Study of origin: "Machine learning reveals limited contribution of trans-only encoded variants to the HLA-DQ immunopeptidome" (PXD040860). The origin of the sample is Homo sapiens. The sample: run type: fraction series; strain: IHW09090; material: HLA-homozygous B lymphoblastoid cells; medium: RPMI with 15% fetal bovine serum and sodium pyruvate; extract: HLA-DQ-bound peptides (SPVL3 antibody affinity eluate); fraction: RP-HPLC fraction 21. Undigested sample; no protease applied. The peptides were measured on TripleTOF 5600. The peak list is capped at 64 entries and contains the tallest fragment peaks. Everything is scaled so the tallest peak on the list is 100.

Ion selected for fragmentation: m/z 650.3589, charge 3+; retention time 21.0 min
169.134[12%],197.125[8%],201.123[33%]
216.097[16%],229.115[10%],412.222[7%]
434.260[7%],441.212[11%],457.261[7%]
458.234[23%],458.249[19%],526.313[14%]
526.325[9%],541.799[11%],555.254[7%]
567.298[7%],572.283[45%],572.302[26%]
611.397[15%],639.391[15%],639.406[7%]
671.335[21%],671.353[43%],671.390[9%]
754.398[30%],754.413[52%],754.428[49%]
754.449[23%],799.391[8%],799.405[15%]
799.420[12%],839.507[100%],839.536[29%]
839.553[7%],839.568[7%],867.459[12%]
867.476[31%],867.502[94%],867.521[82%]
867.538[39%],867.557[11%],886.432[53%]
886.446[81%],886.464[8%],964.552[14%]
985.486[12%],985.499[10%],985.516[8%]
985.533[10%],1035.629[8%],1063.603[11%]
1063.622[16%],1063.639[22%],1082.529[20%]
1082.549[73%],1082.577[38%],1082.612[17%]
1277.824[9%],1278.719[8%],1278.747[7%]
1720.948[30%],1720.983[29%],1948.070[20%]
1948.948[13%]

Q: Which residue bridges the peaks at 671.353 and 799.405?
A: Measured gap 128.052 versus residue mass 128.059: a match to glutamine (Q).

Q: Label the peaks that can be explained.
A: 201.123 [a(2)+] | 229.115 [b(2)+] | 434.260 [b(8)++] | 441.212 [y(4)-NH3+] | 458.234 [y(4)+] | 555.254 [y(5)-NH3+] | 572.283 [y(5)+] | 671.353 [y(6)+] | 754.428 [b(7)+] | 799.405 [y(7)+] | 839.507 [a(8)+] | 867.502 [b(8)+] | 886.432 [y(8)+] | 964.552 [b(9)+] | 985.499 [y(9)+] | 1035.629 [a(10)+] | 1063.622 [b(10)+] | 1082.549 [y(10)+] | 1278.719 [b(12)+] | 1720.948 [y(16)+]

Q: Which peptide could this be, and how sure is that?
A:
  DIAARLNIPVSQVNPRDA: 0.99

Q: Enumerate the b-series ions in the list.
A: b2, b7, b8, b9, b10 and b12.

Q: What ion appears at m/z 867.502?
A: The ion at m/z 867.502 is b(8)+, corresponding to the first 8 residues (DIAARLNI), charge 1+.

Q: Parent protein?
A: Sodium/potassium-transporting ATPase subunit alpha-1 (ATP1A1, P05023), residues 643 to 660 (other genes whose proteins hold it: 1).

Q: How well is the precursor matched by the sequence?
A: The computed m/z is 650.3570; the error is therefore +3.0 ppm.